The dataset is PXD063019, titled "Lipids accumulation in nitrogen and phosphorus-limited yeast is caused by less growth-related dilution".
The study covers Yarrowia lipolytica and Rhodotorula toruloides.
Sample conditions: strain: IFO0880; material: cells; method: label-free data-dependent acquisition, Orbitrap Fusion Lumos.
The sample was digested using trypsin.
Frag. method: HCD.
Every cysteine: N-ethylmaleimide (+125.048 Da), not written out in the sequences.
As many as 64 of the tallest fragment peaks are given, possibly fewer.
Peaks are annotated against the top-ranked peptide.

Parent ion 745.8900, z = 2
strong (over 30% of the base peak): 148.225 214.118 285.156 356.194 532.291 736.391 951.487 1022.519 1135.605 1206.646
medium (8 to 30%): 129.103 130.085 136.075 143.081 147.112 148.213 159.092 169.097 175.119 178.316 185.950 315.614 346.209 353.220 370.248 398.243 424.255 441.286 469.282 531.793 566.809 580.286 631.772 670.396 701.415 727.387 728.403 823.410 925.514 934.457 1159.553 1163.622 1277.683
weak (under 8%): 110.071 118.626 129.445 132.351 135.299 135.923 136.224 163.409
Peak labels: 147.112: y1 +K; 346.209: y3 +AQ; 532.291: y4 +W; 823.410: y6 +QY; 951.487: y7 +Q; 1022.519: y8 +A; 1135.605: y9 +L; 1206.646: y10 +A; 1277.683: y11 +A; 143.081: b2 +AA; 214.118: b3 +A; 285.156: b4 +A; 356.194: b5 +A; 469.282: b6 +L; 129.103: y1-H2O; 130.085: y1-NH3; 934.457: y7-NH3; 441.286: a6; 136.075: Imm-Y; 159.092: Imm-W
Top hit: AAAAALAQQYWAQK (confidence 99%)
Mods: none; Elemental formula: C68H103N19O19; Theoretical neutral mass: 1489.7678 Da; Precursor error: -1.6 ppm; Matched intensity: 57%; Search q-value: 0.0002; Order not shown by the fragments: Q9-Y10, A12-Q13